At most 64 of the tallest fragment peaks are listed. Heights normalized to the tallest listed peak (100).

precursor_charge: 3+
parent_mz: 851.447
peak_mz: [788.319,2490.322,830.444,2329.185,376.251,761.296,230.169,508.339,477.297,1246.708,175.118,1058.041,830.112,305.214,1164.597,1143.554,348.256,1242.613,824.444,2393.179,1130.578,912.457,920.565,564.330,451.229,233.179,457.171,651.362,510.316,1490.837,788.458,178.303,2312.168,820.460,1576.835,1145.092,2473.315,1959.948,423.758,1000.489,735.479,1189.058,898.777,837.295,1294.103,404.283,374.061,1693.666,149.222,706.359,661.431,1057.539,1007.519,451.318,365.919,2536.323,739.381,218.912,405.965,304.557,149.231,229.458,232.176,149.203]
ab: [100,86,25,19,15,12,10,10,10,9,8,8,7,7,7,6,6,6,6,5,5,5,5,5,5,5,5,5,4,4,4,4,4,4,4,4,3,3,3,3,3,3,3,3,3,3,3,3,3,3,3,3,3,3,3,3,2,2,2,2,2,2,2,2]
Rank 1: (+304.21)-ATSSSSSSSGVGM(+15.99)SVGQGR(+14.02)GK(+304.21) [very likely, 90%]
Modified residues: a TMTpro tag on the N-terminus, oxidation on M13, methylation on R19 and a TMTpro tag on K21; Molecular formula: C90[13C]14H180N28[15N]4O39S; Monoisotopic mass: 2551.3157 Da; Observed mass: 2551.319 Da
What each peak is:
305.214: tag ion
348.256: a(1)
376.251: b(1)
423.758: y(5)-NH3^2+
451.318: y(1)
477.297: b(2)
508.339: y(2)
510.316: y(7)^2+
564.330: b(3)
651.362: b(4)
661.431: y(3)-NH3
735.479: y(4)
830.112: parent-CH4SO^3+
912.457: b(7)
920.565: y(6)
1242.613: b(11)
1246.708: y(10)-CH4SO

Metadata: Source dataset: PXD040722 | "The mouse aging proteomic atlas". Species: Mus musculus. Experimental condition: strain: C57BL/6J; genotype: wild type; mixed in run: ages 6, 15, 24 and 30 months. Protease used: trypsin. Measured on Orbitrap Fusion Lumos.